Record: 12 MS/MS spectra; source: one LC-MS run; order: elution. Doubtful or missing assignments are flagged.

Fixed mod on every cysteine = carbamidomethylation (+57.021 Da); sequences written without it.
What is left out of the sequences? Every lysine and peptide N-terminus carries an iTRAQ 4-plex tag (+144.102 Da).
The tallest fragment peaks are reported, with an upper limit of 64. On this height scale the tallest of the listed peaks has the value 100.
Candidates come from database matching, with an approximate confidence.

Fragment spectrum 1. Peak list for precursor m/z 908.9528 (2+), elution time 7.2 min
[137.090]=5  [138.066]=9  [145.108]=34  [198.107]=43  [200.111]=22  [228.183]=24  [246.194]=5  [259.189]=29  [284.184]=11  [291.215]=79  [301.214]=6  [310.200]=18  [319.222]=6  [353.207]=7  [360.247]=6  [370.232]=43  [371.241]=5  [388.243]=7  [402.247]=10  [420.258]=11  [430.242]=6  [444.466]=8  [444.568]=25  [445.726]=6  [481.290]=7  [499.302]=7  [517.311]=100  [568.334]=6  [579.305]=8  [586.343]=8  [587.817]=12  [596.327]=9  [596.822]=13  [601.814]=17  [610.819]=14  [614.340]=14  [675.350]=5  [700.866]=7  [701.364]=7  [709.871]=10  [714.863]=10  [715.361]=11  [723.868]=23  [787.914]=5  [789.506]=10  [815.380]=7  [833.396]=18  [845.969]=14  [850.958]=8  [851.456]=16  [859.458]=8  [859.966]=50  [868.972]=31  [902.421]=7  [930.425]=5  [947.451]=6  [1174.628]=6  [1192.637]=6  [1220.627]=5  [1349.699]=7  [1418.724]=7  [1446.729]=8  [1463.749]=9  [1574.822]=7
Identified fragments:
ion	m/z
y(3)	517.311
y(1)	291.215
prec-98^2	859.966
b(2)-18	370.232
whole tag	145.108
b(8)-98^2	601.814
b(4)	614.340
y(2)	420.258
b(10)-98^2 13C	715.361
y(10)-98^2	709.871
y(2)-18	402.247
b(10)-98^2	714.863
y(4)	789.506
b(4)-18	596.327
a(4)	586.343
b(5)	701.364
y(10)-98	1418.724
y(3)-18	499.302
b(2)	388.243
a(2)	360.247
b(1)	301.214
b(2)-18 13C	371.241
b(7)-98	930.425
Sequence: RSPESCS[Phospho]KPEK [highly likely]; RS[Phospho]PESCSKPEK [less likely]; RSPES[Phospho]CSKPEK [less likely]

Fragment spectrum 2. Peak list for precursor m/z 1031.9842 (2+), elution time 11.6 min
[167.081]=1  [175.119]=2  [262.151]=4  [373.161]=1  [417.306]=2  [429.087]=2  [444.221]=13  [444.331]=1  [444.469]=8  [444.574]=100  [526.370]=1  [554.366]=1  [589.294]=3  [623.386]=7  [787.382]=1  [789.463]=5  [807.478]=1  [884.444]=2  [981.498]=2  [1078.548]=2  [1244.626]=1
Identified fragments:
ion	m/z
b(3)-98	623.386
y(2)	262.151
y(5)	589.294
b(1)	417.306
y(10)	1078.548
y(1)	175.119
y(9)	981.498
y(8)	884.444
y(12)-98	1244.626
b(2)	554.366
a(2)	526.370
Sequence: KHS[Phospho]PS[Phospho]PPPPTPTESR [almost certain]

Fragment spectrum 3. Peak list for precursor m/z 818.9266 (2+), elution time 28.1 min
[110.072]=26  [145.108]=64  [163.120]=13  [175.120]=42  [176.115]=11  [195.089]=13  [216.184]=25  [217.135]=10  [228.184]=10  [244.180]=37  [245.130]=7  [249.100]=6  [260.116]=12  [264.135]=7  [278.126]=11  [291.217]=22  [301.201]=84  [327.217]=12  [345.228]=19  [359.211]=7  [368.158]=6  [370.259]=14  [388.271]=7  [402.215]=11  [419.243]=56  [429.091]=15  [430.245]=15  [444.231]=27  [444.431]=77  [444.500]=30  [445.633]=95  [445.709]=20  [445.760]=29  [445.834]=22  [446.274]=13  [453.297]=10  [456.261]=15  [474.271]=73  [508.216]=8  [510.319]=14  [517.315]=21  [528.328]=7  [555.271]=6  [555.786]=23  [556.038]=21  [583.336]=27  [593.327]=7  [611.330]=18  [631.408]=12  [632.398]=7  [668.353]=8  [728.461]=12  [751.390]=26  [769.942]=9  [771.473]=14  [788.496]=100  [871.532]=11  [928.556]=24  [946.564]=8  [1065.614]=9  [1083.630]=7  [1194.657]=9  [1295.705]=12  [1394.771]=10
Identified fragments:
ion	m/z
y(5)	788.496
b(3)	474.271
whole tag	145.108
y(3)	419.243
y(1)	175.120
b(1)	244.180
a(4)	583.336
imm(H)	110.072
b(6)-98	751.390
a(1)	216.184
y(7)-98	928.556
b(2)	345.228
b(4)	611.330
b(3)-18	456.261
y(5)-17	771.473
PK internal	370.259
HG internal	195.089
a(3)	446.274
y(10)-98	1295.705
b(2)-18	327.217
y(3)-17	402.215
y(6)-98	871.532
PF-28 internal	217.135
y(8)-98	1065.614
y(9)-98	1194.657
prec-98^2	769.942
b(5)	668.353
PF internal	245.130
TEH internal	368.158
Sequence: VTEHGT[Phospho]PKPFR [almost certain]

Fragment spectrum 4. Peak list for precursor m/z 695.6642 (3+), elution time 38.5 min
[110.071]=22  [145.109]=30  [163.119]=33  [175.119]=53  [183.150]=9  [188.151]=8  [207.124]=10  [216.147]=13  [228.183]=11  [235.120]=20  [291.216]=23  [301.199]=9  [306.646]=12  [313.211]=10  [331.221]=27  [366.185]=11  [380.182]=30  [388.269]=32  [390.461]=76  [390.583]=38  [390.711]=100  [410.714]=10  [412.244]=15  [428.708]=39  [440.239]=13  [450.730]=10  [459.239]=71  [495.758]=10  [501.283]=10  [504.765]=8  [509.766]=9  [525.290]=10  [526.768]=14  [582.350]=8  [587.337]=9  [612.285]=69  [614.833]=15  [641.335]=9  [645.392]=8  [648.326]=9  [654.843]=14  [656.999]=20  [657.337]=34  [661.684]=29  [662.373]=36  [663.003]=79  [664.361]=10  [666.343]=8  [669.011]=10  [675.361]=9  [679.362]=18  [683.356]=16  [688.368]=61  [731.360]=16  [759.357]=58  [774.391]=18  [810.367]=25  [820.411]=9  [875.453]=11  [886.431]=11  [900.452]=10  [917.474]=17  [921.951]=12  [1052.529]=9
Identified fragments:
ion	m/z
prec-98^3	663.003
y(8)-98^2	459.239
b(5)	612.285
b(6)	759.357
y(1)	175.119
b(7)^2	428.708
whole tag	145.109
b(6)^2	380.182
y(2)	331.221
imm(H)	110.071
PH internal	235.120
y(14)-98^2	774.391
y(8)-98	917.474
a(6)	731.360
y(6)-98	683.356
a(3)	412.244
y(11)-98^2	614.833
b(9)-18^2	526.768
b(1)	216.147
b(3)	440.239
b(5)^2	306.646
y(16)-98^2	886.431
PH-28 internal	207.124
y(4)-18	525.290
y(7)-98^2	410.714
y(2)-18	313.211
b(9)-18	1052.529
y(9)-98^2	509.766
a(1)	188.151
Sequence: ASHGDFPLTPHAS[Phospho]PDRR [more likely than not]; ASHGDFPLT[Phospho]PHASPDRR [less likely]

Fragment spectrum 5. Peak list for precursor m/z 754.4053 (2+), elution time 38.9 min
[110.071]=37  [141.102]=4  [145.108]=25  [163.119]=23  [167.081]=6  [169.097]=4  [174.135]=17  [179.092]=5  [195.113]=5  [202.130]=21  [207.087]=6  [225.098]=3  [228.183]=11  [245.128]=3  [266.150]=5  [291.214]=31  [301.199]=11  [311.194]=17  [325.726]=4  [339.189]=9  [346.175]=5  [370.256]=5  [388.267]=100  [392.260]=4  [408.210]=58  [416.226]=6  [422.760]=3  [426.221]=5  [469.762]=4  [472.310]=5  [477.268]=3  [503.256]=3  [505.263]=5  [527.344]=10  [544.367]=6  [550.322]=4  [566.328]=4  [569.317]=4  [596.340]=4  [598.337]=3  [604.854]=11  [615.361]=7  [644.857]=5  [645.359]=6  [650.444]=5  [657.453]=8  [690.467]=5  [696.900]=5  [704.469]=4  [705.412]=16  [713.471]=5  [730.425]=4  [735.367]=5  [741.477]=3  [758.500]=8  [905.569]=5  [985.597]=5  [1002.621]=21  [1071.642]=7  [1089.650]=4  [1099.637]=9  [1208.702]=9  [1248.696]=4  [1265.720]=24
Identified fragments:
ion	m/z
y(2)	388.267
b(3)-98	408.210
imm(H)	110.071
y(1)	291.214
whole tag	145.108
y(7)	1002.621
b(1)	202.130
a(1)	174.135
a(2)	311.194
prec-98^2	705.412
y(9)-98^2	604.854
y(3)-17	527.344
b(2)	339.189
y(9)-98	1208.702
y(4)	657.453
y(5)	758.500
y(8)-98	1071.642
PFTLR internal	615.361
y(3)	544.367
y(2)-18	370.256
b(4)-98	505.263
y(7)-17	985.597
y(6)	905.569
PFT internal	346.175
PF internal	245.128
y(5)-17	741.477
Sequence: GHS[Phospho]PFTLRPK [almost certain]

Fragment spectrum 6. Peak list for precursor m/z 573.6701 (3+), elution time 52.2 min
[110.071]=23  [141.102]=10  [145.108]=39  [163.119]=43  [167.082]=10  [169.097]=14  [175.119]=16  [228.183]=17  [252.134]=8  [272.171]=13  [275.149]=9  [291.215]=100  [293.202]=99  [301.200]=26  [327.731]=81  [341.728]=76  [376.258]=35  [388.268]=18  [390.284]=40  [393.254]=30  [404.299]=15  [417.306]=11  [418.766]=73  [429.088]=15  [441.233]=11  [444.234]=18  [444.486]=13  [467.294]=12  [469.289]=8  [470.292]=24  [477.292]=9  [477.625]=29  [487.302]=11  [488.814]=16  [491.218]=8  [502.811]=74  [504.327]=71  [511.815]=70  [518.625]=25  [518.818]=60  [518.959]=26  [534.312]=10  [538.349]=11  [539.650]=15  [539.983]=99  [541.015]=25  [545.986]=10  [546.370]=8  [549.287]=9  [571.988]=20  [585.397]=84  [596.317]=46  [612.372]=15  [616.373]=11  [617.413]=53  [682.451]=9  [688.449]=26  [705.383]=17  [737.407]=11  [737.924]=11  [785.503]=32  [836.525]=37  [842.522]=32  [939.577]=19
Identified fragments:
ion	m/z
y(1)	291.215
b(3)-98^2	293.202
b(3)-98	585.397
b(4)-98^2	341.728
b(8)-98^2	502.811
b(6)-98^2	418.766
y(3)	504.327
y(9)^2	518.818
y(4)	617.413
y(2)	390.284
whole tag	145.108
b(6)-98	836.525
y(7)	842.522
y(6)	785.503
y(6)^2	393.254
y(5)	688.449
prec-98^3	541.015
y(8)^2	470.292
y(8)	939.577
PA internal	169.097
b(7)-98^2	467.294
b(10)-98^2	616.373
y(3)-17	487.302
b(1)	417.306
PA-28 internal	141.102
b(4)-98	682.451
PPG internal	252.134
Sequence: KVS[Phospho]PPGPALNVK [almost certain]

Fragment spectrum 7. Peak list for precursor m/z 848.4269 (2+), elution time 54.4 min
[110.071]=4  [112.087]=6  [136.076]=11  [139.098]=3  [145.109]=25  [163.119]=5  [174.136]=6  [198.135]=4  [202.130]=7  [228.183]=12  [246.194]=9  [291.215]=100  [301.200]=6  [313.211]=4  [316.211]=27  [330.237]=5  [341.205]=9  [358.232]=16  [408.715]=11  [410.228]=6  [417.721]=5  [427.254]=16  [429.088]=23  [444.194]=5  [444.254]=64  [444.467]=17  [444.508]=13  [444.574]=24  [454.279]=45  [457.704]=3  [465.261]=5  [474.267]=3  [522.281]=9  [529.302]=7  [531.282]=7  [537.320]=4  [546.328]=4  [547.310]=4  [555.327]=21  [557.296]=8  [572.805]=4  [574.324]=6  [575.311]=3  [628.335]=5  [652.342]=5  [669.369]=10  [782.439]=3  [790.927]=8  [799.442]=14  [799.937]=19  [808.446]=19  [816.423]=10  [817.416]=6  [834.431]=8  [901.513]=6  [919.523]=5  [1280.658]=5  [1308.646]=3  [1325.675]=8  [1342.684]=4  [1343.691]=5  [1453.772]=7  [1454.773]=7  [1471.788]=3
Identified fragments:
ion	m/z
y(1)	291.215
y(2)	454.279
whole tag	145.109
y(3)	555.327
prec-98^2 13C	799.937
b(3)-98	427.254
b(2)	358.232
prec-98^2	799.442
imm(Y)	136.076
b(7)-98^2	408.715
b(7)-98	816.423
y(4)	669.369
b(2)-17	341.205
b(9)-98^2	522.281
b(1)	202.130
b(7)-98 13C	817.416
imm(R-17)	112.087
b(4)-98	574.324
a(1)	174.136
b(8)-98^2	465.261
y(4)-17	652.342
a(2)	330.237
b(10)-98^2	572.805
y(3)-18	537.320
b(7)^2	457.704
Sequence: GRS[Phospho]FAGNLNTYK [almost certain]

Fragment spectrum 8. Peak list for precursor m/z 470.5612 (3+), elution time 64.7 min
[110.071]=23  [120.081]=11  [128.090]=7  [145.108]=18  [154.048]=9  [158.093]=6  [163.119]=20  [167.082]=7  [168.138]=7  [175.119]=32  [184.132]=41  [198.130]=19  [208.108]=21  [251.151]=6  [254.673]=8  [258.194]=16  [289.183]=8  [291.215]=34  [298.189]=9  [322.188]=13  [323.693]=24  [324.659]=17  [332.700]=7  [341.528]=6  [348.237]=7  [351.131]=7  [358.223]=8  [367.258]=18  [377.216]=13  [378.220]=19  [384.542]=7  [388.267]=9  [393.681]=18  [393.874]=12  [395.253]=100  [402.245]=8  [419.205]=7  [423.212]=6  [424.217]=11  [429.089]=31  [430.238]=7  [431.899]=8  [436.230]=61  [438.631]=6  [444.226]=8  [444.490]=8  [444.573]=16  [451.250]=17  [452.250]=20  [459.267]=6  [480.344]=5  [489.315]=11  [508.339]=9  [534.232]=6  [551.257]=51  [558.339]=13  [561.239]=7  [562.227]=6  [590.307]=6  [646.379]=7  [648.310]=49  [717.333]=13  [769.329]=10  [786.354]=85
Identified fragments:
ion	m/z
b(2)	395.253
y(3)	436.230
y(4)	551.257
y(5)	648.310
y(1)	175.119
imm(H)	110.071
b(2)^2	198.130
whole tag	145.108
a(2)	367.258
y(5)^2	324.659
b(1)	258.194
y(6)-98	717.333
y(2)	322.188
imm(F)	120.081
b(3)	508.339
b(4)^2	298.189
b(3)^2	254.673
b(4)-18^2	289.183
y(3)-17	419.205
b(5)-98^2	332.700
y(4)-17	534.232
y(1)-17	158.093
HL internal	251.151
a(3)	480.344
Sequence: LHLSS[Phospho]PDNFR [more likely than not]; LHLS[Phospho]SPDNFR [less likely]

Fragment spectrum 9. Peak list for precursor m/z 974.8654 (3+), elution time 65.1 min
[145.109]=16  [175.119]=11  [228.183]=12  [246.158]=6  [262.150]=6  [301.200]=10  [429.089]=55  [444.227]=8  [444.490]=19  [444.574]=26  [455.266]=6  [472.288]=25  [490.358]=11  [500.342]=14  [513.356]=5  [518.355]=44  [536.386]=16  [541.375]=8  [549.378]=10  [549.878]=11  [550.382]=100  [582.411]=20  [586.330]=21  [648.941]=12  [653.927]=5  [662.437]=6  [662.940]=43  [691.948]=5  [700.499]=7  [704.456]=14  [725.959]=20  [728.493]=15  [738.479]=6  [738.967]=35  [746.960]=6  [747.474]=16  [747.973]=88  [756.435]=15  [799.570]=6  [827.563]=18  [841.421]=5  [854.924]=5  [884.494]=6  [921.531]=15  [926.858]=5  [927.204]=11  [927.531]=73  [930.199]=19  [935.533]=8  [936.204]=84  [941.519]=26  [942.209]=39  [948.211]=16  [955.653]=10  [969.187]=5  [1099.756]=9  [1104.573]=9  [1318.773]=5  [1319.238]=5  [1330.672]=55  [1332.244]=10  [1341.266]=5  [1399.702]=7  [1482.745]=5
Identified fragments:
ion	m/z
b(6)^2	550.382
b(10)-98^2	747.973
y(12)	1330.672
b(2)	518.355
b(8)^2	662.940
prec-98^3	942.209
y(9)	941.519
y(4)	472.288
y(5)	586.330
KPIV internal	582.411
b(5)	827.563
whole tag	145.109
b(4)	728.493
y(7)	756.435
b(2)-18	500.342
b(9)-18^2	704.456
y(1)	175.119
a(2)	490.358
y(10)	1104.573
b(6)	1099.756
b(6)-18^2	541.375
y(13)-98	1399.702
a(4)	700.499
y(2)	262.150
b(1)	246.158
y(8)	884.494
y(4)-17	455.266
a(5)	799.570
prec-17^3	969.187
b(8)-18^2	653.927
Sequence: TKPIVKPQTS[Phospho]PEYGQGINPISR [more likely than not]; TKPIVKPQT[Phospho]SPEYGQGINPISR [less likely]

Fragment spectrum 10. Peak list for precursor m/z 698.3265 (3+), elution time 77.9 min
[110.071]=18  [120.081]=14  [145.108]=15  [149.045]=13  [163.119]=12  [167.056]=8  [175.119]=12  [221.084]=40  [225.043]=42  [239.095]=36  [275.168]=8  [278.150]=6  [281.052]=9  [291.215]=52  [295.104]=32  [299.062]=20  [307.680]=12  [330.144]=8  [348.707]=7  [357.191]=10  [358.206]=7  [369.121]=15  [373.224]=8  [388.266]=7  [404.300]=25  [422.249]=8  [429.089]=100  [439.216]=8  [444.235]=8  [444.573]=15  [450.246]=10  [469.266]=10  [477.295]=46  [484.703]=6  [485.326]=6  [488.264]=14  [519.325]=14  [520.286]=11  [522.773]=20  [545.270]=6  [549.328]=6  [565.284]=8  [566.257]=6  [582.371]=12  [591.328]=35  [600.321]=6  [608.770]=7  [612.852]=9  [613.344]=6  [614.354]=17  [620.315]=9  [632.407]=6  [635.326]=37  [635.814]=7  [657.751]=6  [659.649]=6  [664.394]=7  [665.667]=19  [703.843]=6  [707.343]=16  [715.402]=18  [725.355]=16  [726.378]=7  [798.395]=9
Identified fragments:
ion	m/z
y(1)	291.215
y(2)	477.295
y(7)-98^2	522.773
prec-98^3	665.667
imm(H)	110.071
y(4)	715.402
y(3)	614.354
b(6)	725.355
b(6)-18	707.343
whole tag	145.108
imm(F)	120.081
y(6)^2	488.264
y(3)^2	307.680
b(3)	450.246
b(5)-18	620.315
a(3)	422.249
y(4)^2	358.206
Sequence: TGFSTSPES[Phospho]PYTHWK [highly likely]

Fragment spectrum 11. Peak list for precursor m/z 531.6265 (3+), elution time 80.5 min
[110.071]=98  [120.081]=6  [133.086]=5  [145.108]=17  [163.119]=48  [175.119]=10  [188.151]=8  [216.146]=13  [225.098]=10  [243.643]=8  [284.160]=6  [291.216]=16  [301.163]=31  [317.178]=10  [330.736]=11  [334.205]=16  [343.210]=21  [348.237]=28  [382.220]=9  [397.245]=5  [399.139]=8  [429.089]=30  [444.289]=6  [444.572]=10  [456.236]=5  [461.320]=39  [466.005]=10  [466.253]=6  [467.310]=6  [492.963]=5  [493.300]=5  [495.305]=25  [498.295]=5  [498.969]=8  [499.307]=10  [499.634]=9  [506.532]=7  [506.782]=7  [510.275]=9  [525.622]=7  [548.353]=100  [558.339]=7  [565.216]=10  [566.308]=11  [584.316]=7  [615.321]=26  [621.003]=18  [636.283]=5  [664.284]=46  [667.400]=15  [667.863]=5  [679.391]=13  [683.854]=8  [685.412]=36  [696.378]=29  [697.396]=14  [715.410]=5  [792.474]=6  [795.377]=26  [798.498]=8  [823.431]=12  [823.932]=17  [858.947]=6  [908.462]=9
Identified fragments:
ion	m/z
y(4)	548.353
imm(H)	110.071
b(5)-18	664.284
y(3)	461.320
y(5)	685.412
b(2)-98	301.163
y(2)	348.237
b(6)	795.377
y(5)^2	343.210
whole tag	145.108
y(1)	291.216
y(5)-18^2	334.205
y(5)-18	667.400
b(6)-98	697.396
HS internal	225.098
b(4)-18	565.216
prec-98^3 13C	499.307
b(7)	908.462
prec-98^3 13C2	499.634
b(2)	399.139
y(6)	798.498
prec-98^3	498.969
b(5)-98	584.316
prec-18^3	525.622
PSV internal	284.160
PSVL internal	397.245
Sequence: SS[Phospho]PSVLIHSLGK [more likely than not]; S[Phospho]SPSVLIHSLGK [less likely]

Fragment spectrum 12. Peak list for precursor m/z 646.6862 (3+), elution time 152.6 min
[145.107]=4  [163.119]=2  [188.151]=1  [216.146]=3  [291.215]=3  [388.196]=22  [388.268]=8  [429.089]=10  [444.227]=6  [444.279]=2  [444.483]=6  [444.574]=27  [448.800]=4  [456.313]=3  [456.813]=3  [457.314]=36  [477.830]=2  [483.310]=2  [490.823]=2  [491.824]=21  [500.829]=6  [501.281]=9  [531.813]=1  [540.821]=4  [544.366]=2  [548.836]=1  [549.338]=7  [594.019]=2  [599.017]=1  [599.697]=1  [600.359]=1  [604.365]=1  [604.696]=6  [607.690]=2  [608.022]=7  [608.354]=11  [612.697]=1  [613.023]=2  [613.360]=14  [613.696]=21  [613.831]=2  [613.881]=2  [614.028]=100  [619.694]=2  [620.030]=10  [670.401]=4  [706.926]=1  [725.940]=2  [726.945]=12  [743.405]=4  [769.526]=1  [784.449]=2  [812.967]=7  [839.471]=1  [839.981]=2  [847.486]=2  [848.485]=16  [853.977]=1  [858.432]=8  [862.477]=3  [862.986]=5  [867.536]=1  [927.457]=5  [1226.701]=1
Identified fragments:
ion	m/z
prec-98^3	614.028
y(5)^2	457.314
b(3)	388.196
y(6)-98^2	491.824
y(10)-98^2	726.945
b(4)	501.281
y(2)	388.268
b(7)	858.432
y(12)-98^2	812.967
y(7)-98^2	549.338
b(8)-98	927.457
y(9)-98^2	670.401
whole tag	145.107
y(5)-17^2	448.800
b(6)	743.405
y(1)	291.215
b(1)	216.146
y(11)-98^2	784.449
y(3)	544.366
a(1)	188.151
y(8)-98	1226.701
y(6)-18^2	531.813
Sequence: AGDLLEDS[Phospho]PKRPK [almost certain]

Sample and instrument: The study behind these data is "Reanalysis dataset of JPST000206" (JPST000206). Organism of origin: Homo sapiens. IMAC phosphopeptide enrichment, iTRAQ labelling (metastatic 116/117, parent 114/115), SCX fractionation, reversed-phase LC-MS/MS on LTQ Orbitrap Velos with HCD or CID fragmentation. Recorded for this sample: strain: HCT116; material: cells; extract: IMAC phosphopeptide enrichment; itraq mix: metastatic clone (116, 117) and non-metastatic parent clone (114, 115). The protease used was trypsin. These spectra were measured on LTQ Orbitrap Velos.